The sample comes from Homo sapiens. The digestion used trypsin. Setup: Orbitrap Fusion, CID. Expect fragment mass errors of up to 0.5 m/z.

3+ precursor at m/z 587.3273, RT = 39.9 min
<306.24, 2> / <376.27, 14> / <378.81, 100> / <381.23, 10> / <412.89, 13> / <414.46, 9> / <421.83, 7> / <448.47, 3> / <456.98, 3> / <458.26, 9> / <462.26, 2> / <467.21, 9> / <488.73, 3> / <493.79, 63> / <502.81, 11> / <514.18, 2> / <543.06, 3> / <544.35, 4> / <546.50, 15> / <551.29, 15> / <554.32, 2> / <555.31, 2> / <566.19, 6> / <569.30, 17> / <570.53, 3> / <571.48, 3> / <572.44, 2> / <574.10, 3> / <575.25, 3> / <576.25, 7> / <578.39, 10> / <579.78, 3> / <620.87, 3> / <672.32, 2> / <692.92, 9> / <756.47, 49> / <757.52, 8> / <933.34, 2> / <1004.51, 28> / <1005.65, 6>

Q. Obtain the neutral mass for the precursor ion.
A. The expression (m/z − 1.00728) × 3 evaluates to 1758.960 Da.

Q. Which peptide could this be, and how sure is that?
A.
- (tmt)-TDPEC(cam)TAPIK(ac)K(tmt) [firm]

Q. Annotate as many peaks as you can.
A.
376.27  y1
378.81  y4^2+
414.46  y5^2+
458.26  b6-18^2+
467.21  b6^2+
493.79  b7-18^2+
502.81  b7^2+
546.50  y2
551.29  b8^2+
672.32  b4
692.92  b10^2+
756.47  y4
757.52  y4 iso1
933.34  b6
1004.51  b7
1005.65  b7 iso1